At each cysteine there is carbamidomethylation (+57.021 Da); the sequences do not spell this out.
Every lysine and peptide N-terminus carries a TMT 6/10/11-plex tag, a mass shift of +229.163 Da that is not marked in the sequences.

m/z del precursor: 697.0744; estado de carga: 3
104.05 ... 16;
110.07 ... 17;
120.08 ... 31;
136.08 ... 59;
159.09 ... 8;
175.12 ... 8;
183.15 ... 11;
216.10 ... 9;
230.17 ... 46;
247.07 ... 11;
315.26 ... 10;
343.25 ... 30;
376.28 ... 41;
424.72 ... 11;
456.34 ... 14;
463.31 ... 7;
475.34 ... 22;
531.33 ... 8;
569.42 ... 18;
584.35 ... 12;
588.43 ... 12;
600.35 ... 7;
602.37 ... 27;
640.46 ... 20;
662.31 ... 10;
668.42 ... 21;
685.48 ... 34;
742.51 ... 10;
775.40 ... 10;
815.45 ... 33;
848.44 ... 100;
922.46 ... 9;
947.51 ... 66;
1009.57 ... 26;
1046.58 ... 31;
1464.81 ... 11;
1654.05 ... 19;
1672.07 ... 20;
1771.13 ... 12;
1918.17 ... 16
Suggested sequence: IPLDM[+15.9949]VAGFNTPLVK 0.98
PTMs: oxidation on M5; Molecular formula: C91[13C]8H163N19[15N]2O25S; Calculated monoisotopic mass: 2088.2059 Da; Precursor error: -2.2 ppm; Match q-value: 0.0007; Neutral mass: 2088.201 Da; Stretches of unproven order: P2-D4, V6-T11
Peaks accounted for:
376.28 y1
475.34 y2
588.43 y3
685.48 y4
343.25 b1
668.42 b4
815.45 b5
315.26 a1
104.05 M immonium
120.08 F immonium
230.17 intact tag

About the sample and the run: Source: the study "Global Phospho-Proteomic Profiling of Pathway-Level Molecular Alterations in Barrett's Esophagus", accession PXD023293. Sampled organism(s): Homo sapiens. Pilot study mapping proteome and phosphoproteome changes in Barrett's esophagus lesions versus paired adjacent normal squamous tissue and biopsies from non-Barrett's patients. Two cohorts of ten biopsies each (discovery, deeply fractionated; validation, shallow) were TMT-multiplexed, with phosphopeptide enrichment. Sample conditions: material: esophageal biopsy; multiplexed: Barrett's esophagus, paired adjacent normal and non-Barrett's control biopsies. Digested with trypsin. Instrument for these spectra: Q Exactive HF-X. Fragment peaks have been charge-reduced to 1+ wherever their charge could be determined.